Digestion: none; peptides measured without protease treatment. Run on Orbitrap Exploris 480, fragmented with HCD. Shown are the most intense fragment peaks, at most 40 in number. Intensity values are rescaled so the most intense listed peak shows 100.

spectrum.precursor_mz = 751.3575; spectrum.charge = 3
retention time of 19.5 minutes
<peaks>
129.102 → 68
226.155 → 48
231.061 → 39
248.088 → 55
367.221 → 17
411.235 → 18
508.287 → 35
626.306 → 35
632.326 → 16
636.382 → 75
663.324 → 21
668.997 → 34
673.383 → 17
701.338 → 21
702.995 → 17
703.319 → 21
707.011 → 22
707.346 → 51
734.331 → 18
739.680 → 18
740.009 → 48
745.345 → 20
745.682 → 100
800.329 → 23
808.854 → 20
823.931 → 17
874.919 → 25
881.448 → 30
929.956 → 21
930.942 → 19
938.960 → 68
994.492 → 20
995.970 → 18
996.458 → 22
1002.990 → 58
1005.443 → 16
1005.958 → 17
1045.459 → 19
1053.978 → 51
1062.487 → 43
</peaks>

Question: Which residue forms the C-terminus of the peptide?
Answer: Residue: aspartate (D).

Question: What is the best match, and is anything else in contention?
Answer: KPAGGPKPPSGKKDWDDDQND (confidence 99%)

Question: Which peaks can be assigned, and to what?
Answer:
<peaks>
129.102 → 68 ?
226.155 → 48 b2
231.061 → 39 y2-NH3
248.088 → 55 y2
367.221 → 17 b8++
411.235 → 18 b5
508.287 → 35 b6
626.306 → 35 ?
632.326 → 16 ?
636.382 → 75 b7
663.324 → 21 ?
668.997 → 34 ?
673.383 → 17 b14++
701.338 → 21 ?
702.995 → 17 ?
703.319 → 21 ?
707.011 → 22 ?
707.346 → 51 ?
734.331 → 18 ?
739.680 → 18 ?
740.009 → 48 ?
745.345 → 20 ?
745.682 → 100 p-NH3+++
800.329 → 23 y14-NH3++
808.854 → 20 ?
823.931 → 17 b16++
874.919 → 25 ?
881.448 → 30 b17++
929.956 → 21 b18-H2O++
930.942 → 19 ?
938.960 → 68 b18++
994.492 → 20 ?
995.970 → 18 ?
996.458 → 22 ?
1002.990 → 58 b19++
1005.443 → 16 y19-NH3++
1005.958 → 17 ?
1045.459 → 19 ?
1053.978 → 51 y20-NH3++
1062.487 → 43 y20++
</peaks>

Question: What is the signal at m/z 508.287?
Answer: mz=508.287; ion=b6; description=the first 6 residues (KPAGGP), charge 1+

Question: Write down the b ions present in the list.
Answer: b2, b5, b6, b7, b8, b14, b16, b17, b18 and b19.

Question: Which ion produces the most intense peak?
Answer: m/z 745.682: p-NH3+++, the whole peptide after loss of ammonia.